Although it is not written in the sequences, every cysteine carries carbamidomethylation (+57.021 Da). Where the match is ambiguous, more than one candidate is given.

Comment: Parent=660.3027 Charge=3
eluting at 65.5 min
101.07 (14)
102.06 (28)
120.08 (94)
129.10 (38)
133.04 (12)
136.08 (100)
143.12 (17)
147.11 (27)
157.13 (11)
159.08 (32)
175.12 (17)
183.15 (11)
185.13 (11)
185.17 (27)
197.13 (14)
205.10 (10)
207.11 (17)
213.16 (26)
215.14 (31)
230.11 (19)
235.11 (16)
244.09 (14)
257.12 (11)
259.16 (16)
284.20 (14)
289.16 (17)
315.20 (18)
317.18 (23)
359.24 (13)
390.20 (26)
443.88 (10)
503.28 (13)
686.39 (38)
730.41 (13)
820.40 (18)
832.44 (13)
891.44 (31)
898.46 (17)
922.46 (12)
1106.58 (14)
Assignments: [(147.11, "y1 +K"), (390.20, "y3 +NE"), (503.28, "y4 +L"), (730.41, "y6 +NL"), (159.08, "b2 +TG"), (230.11, "b3 +A"), (129.10, "y1-H2O"), (102.06, "imm. E"), (120.08, "imm. F"), (133.04, "imm. C(cam)"), (136.08, "imm. Y")]
First choice: TGAFFSAEDYCNLLNEK 90%
Chemical formula: C87H127N21O30S; Calculated monoisotopic mass: 1977.8778 Da; Intensity explained: 45%; Bond coverage: 6 of 16; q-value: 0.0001; Measured neutral mass: 1977.886 Da

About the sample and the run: Conditions of this sample: material: cell pellet. Proteins were cut into peptides with trypsin. Spectra were acquired on Q Exactive.